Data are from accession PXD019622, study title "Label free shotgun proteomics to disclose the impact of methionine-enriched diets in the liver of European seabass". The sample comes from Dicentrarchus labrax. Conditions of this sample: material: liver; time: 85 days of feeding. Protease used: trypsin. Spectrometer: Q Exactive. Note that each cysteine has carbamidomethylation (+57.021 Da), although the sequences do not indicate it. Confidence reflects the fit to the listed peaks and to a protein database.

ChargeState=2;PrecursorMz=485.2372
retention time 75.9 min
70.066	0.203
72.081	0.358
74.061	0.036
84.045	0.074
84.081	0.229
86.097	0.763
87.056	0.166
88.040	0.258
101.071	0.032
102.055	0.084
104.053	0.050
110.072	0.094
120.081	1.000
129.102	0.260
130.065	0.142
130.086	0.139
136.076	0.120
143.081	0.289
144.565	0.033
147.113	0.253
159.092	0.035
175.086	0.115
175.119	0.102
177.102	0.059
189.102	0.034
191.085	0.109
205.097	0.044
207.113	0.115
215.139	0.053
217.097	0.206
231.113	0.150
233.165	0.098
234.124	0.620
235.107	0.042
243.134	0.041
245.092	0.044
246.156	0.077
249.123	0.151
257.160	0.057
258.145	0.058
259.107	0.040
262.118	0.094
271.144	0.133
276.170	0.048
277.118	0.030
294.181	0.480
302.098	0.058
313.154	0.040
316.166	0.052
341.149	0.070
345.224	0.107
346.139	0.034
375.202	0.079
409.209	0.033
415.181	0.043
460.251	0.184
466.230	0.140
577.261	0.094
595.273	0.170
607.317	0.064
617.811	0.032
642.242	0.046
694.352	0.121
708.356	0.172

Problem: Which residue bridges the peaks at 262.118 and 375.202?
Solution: Peak-to-peak difference 113.084; matches leucine or isoleucine (L/I), residue mass 113.084.

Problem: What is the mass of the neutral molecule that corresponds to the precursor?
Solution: It is 968.460 Da, since (m/z − 1.00728) × 2 gives that value.

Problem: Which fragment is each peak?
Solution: 147.113 y1 +K; 294.181 y2 +F; 409.209 y3 +D; 466.230 y4 +G; 595.273 y5 +E; 708.356 y6 +L; 262.118 b2 +NF; 375.202 b3 +L; 129.102 y1-H2O; 130.086 y1-NH3; 276.170 y2-H2O; 577.261 y5-H2O; 245.092 b2-NH3; 87.056 a1; 234.124 a2; 215.139 internal LE-CO; 243.134 internal LE; 302.098 internal EGD; 415.181 internal LEGD; 84.045 Imm-E-H2O; 84.081 Imm-K-NH3; 86.097 Imm-L/I; 88.040 Imm-D; 102.055 Imm-E; 120.081 Imm-F

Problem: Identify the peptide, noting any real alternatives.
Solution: NFLEGDFK
Probability: 0.99
Competing matches: -